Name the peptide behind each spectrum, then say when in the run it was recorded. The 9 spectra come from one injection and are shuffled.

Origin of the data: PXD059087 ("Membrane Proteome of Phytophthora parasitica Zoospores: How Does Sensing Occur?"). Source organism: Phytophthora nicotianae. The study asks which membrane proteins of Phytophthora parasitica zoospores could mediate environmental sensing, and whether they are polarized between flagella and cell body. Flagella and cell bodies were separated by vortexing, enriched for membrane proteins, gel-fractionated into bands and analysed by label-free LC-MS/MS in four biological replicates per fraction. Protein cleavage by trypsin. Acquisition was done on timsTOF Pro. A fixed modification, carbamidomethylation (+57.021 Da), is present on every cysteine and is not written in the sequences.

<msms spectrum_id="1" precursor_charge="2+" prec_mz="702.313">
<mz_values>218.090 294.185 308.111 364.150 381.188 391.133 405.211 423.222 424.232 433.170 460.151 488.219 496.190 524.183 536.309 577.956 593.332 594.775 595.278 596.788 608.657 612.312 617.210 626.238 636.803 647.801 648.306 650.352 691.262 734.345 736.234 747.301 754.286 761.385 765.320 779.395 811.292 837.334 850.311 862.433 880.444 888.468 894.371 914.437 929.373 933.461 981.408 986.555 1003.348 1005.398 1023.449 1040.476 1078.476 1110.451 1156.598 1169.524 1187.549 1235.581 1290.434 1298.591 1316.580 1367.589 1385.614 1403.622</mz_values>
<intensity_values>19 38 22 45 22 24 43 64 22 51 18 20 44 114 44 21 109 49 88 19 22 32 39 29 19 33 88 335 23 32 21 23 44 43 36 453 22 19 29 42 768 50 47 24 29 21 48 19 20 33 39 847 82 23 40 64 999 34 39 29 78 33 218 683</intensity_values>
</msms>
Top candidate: SEFCTEGGIEFK [0.99]
Matched peaks:
294.185	y2
423.222	y3
536.309	y4
593.332	y5
650.352	y6
779.395	y7
880.444	y8
1040.476	y9
1187.549	y10
1316.580	y11
364.150	b3
524.183	b4
754.286	b6
811.292	b7
981.408	b9
1110.451	b10
405.211	y3-H2O
761.385	y7-H2O
381.188	y7-H2O²⁺
862.433	y8-H2O
1023.449	y9-NH3
1169.524	y10-H2O
1298.591	y11-H2O
850.311	b8-H2O
496.190	a4
1403.622	p
Retention time: 25.3 min

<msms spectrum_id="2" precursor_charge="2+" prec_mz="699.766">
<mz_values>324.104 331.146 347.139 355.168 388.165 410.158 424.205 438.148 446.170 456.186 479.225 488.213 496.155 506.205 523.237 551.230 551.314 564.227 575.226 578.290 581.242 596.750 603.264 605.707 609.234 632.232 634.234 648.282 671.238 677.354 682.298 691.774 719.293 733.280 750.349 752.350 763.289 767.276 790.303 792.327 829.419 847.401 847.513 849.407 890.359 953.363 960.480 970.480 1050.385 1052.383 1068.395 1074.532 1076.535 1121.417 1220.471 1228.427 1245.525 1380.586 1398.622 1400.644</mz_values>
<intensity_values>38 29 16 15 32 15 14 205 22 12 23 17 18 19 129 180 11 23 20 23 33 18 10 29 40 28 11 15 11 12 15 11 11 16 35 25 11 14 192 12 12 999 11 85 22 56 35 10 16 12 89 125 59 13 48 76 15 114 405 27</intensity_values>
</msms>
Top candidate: GLCDYGTGHCVC [0.99]
Matched peaks:
438.148	y3
632.232	y5
733.280	y6
790.303	y7
953.363	y8
1068.395	y9
1228.427	y10
331.146	b3
446.170	b4
609.234	b5
1121.417	b10
1220.471	b11
1050.385	y9-H2O
605.707	y10-H2O²⁺
581.242	a5
496.155	internal CDYG
Retention time: 15.7 min

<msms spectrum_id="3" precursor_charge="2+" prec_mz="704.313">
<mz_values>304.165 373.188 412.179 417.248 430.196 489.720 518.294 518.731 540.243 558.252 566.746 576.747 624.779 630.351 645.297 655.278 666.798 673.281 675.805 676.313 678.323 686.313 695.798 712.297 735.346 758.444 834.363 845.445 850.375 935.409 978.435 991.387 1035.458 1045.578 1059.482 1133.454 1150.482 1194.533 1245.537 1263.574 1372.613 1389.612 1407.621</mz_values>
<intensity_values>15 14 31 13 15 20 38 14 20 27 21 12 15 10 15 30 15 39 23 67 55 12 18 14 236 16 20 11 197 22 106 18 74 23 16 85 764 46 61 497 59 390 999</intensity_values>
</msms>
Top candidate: GSIN(+0.98)GQDGCTLER [0.99]
Matched peaks:
304.165	y2
417.248	y3
518.294	y4
678.323	y5
735.346	y6
850.375	y7
978.435	y8
489.720	y8²⁺
1035.458	y9
1150.482	y10
1263.574	y11
675.805	y12²⁺
430.196	b5
558.252	b6
673.281	b7
991.387	b10
1133.454	y10-NH3
566.746	y10-H2O²⁺
666.798	y12-H2O²⁺
412.179	b5-H2O
540.243	b6-H2O
655.278	b7-H2O
712.297	b8-H2O
695.798	p-NH3²⁺
1407.621	p
Retention time: 12.0 min

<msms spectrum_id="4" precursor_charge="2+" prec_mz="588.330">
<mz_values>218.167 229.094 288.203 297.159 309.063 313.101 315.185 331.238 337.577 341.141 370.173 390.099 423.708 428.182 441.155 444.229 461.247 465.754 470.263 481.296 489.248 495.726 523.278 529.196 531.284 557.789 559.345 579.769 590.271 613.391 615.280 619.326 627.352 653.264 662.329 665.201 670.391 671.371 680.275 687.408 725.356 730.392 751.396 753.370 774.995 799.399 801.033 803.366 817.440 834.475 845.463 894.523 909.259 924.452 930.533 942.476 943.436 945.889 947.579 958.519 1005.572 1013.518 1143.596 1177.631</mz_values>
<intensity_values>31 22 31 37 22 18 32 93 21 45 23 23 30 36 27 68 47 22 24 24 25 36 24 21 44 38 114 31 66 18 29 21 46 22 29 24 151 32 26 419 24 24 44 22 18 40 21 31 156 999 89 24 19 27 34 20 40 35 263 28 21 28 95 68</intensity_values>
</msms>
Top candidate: GGNLFQDILAK [0.99]
Matched peaks:
331.238	y3
559.345	y5
687.408	y6
834.475	y7
229.094	b3
489.248	b5
930.533	y8-NH3
470.263	internal QDIL
Retention time: 34.4 min

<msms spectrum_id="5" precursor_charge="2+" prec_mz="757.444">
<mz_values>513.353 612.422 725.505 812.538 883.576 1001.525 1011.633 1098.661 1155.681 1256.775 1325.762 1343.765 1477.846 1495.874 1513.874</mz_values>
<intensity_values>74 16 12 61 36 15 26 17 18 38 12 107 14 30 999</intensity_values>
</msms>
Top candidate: AVSTGSQASLVPIKR [0.99]
Matched peaks:
513.353	y4
612.422	y5
725.505	y6
812.538	y7
883.576	y8
1011.633	y9
1098.661	y10
1155.681	y11
1343.765	y13
1001.525	b11
1325.762	y13-H2O
1513.874	p
Retention time: 15.6 min

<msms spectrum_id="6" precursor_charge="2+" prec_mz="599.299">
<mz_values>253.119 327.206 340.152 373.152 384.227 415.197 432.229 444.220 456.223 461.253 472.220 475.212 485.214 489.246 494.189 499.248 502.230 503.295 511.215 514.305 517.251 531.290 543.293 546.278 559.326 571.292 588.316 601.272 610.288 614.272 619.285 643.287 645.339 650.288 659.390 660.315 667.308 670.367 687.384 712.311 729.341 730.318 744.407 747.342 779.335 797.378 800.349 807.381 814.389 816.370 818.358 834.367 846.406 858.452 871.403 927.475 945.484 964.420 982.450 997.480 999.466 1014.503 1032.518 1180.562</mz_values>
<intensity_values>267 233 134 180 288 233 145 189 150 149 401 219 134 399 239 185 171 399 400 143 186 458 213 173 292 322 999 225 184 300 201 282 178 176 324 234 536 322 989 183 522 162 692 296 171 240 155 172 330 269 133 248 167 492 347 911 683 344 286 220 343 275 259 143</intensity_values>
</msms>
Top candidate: VVQGFGVGNSSF [0.99]
Matched peaks:
253.119	y2
340.152	y3
511.215	y5
610.288	y6
667.308	y7
814.389	y8
871.403	y9
999.466	y10
327.206	b3
384.227	b4
531.290	b5
588.316	b6
687.384	b7
744.407	b8
858.452	b9
945.484	b10
1032.518	b11
494.189	y5-NH3
650.288	y7-NH3
571.292	b6-NH3
670.367	b7-NH3
927.475	b10-H2O
1014.503	b11-H2O
659.390	a7
432.229	internal VQGF
Retention time: 31.6 min

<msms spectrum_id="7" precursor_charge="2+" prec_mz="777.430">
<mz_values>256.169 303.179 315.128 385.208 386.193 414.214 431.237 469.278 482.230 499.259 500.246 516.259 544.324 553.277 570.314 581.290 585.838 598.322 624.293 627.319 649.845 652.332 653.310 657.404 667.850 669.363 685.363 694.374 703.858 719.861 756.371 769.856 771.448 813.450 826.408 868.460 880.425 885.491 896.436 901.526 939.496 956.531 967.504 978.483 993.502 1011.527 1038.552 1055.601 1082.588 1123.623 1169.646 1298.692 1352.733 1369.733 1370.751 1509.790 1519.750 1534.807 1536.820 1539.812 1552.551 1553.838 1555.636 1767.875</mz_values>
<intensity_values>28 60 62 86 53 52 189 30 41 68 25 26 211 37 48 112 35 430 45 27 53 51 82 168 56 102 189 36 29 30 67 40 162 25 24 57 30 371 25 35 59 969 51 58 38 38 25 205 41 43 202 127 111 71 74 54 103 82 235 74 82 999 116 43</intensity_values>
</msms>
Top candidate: AIAENVANNLLQQR [0.99]
Matched peaks:
303.179	y2
431.237	y3
544.324	y4
657.404	y5
771.448	y6
885.491	y7
956.531	y8
1055.601	y9
1169.646	y10
1298.692	y11
649.845	y11²⁺
1369.733	y12
685.363	y12²⁺
256.169	b3
385.208	b4
499.259	b5
598.322	b6
669.363	b7
1123.623	b11
414.214	y3-NH3
868.460	y7-NH3
939.496	y8-NH3
1038.552	y9-NH3
482.230	b5-NH3
581.290	b6-NH3
652.332	b7-NH3
880.425	b9-NH3
993.502	b10-NH3
1553.838	p
469.278	internal NLLQ
Retention time: 28.4 min

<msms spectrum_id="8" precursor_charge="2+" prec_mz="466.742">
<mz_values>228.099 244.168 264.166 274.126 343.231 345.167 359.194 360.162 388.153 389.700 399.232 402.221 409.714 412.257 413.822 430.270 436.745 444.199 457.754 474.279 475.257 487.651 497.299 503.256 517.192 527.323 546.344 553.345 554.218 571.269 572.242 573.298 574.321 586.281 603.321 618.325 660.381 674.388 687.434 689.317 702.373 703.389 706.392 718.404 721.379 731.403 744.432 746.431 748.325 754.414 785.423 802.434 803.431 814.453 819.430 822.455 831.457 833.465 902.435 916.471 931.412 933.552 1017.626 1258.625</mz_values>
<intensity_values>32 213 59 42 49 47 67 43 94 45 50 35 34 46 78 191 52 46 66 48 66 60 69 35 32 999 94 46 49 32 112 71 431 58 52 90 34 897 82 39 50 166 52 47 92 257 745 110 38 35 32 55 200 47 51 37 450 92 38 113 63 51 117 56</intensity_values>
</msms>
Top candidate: EEFPSVPK [0.99]
Matched peaks:
244.168	y2
343.231	y3
430.270	y4
527.323	y5
264.166	y5²⁺
674.388	y6
803.431	y7
402.221	y7²⁺
689.317	b6
412.257	y4-H2O
785.423	y7-H2O
388.153	b3-H2O
572.242	b5-H2O
Retention time: 18.3 min

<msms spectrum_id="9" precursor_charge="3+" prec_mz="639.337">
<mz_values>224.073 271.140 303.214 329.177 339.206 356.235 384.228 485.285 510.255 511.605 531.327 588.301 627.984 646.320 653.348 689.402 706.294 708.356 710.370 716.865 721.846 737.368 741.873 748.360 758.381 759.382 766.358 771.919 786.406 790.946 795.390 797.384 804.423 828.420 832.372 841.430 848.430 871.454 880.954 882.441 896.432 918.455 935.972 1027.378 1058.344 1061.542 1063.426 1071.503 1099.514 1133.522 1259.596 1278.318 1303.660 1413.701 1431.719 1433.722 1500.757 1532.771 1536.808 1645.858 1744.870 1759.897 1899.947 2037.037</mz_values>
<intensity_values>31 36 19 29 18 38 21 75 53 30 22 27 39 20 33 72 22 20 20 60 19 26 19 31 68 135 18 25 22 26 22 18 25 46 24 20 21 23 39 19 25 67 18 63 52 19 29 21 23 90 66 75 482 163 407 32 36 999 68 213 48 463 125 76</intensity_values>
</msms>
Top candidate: GVNITQGLNTNDSADLKR [0.99]
Matched peaks:
303.214	y2
531.327	y4
689.402	y6
804.423	y7
918.455	y8
510.255	y9²⁺
1303.660	y12
1431.719	y13
1532.771	y14
1645.858	y15
1759.897	y16
271.140	b3
384.228	b4
871.454	b17²⁺
786.406	y7-H2O
1413.701	y13-H2O
758.381	y14-NH3²⁺
Retention time: 19.8 min